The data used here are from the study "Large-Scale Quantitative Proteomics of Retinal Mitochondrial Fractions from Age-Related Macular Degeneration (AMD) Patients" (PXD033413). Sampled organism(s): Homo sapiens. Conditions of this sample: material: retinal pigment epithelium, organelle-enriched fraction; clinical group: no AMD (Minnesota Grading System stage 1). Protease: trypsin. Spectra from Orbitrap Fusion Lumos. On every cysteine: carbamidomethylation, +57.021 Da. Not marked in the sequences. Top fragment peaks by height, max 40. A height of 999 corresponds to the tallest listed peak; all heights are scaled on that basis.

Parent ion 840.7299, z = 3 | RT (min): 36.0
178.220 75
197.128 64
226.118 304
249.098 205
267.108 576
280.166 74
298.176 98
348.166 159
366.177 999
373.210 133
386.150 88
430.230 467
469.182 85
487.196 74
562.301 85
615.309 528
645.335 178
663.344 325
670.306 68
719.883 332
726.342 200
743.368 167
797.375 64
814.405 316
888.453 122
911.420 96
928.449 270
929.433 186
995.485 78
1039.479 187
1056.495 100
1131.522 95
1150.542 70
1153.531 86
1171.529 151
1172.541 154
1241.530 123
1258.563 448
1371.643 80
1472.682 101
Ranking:
1. EHVPVTPQCTLSDQNAQGQGPEK (prob. 99%)
Molecular formula: C104H166N32O39S
Precursor error: -1.3 ppm
Share of listed intensity explained: 91%
Bonds covered: 16 of 22
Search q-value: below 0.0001
Species: Homo sapiens
Observed mass: 2519.168 Da
Annotation:
* 197.128 = internal VP
* 226.118 = internal PQ
* 249.098 = b2-H2O
* 267.108 = b2
* 280.166 = internal PVT-H2O
* 298.176 = internal PVT
* 348.166 = b3-H2O
* 366.177 = b3
* 373.210 = y3
* 386.150 = internal PQC
* 430.230 = y4
* 487.196 = internal TPQC
* 562.301 = b5
* 615.309 = y6
* 645.335 = b6-H2O
* 663.344 = b6
* 726.342 = y7-NH3
* 743.368 = y7
* 797.375 = y8-NH3
* 814.405 = y8
* 888.453 = b8
* 911.420 = y9-NH3
* 928.449 = y9
* 929.433 = y17²⁺
* 1039.479 = y10-NH3
* 1056.495 = y10
* 1131.522 = b10-H2O
* 1153.531 = y11-H2O
* 1171.529 = y11
* 1172.541 = y11 isotope
* 1241.530 = y12-NH3
* 1258.563 = y12
* 1371.643 = y13
* 1472.682 = y14